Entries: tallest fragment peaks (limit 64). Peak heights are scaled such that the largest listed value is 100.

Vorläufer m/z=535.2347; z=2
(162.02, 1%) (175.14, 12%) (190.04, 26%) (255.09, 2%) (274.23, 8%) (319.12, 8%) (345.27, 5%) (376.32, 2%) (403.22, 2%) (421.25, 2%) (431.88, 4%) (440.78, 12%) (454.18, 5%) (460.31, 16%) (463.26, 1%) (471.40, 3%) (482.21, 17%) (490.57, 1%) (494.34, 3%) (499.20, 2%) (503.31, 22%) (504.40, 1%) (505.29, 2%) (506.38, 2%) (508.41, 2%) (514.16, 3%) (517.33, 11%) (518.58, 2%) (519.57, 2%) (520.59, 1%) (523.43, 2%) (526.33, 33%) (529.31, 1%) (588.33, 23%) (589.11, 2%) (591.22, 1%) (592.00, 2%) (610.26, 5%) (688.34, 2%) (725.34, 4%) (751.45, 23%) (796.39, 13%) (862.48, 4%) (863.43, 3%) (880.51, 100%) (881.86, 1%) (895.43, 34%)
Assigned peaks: 175.14: y1 +R, 274.23: y2 +V, 345.27: y3 +A, 460.31: y4 +D, 588.33: y5 +Q, 751.45: y6 +Y, 880.51: y7 +E, 440.78: y7^2, 190.04: b1 +[Acetyl]-M[Oxidation], 319.12: b2 +E, 482.21: b3 +Y, 610.26: b4 +Q, 725.34: b5 +D, 796.39: b6 +A, 895.43: b7 +V, 862.48: y7-H2O, 431.88: y7-H2O^2, 454.18: a3, 526.33: p-H2O^2
Proposed peptides:
- [Acetyl]-M[Oxidation]EYQDAVR, probability 0.99
Molecular formula: C44H68N12O17S
Theoretical neutral mass: 1068.4546 Da
Explained intensity: 81%
Cleavages seen: 7 of 7
Source protein: Folylpolyglutamate synthase, mitochondrial (FPGS, Q05932)
Location: 43-50
Organism: Homo sapiens
Observed mass: 1068.455 Da
Order not shown by the fragments: none

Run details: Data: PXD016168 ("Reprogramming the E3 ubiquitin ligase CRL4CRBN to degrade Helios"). Derived from Homo sapiens. Sample details: run type: fraction series; strain: Jurkat; material: cells; health: T-cell acute lymphoblastic leukemia cell line; time: 4 hours; tmt channels: vehicle (DMSO) x3, ALV1 1 µM, ALV2 1 µM; fraction: 15. Peptides were generated by digestion with trypsin. Instrument = Orbitrap Fusion Lumos; fragmentation = CID. The fragment scans are low resolution (about ±0.5 m/z).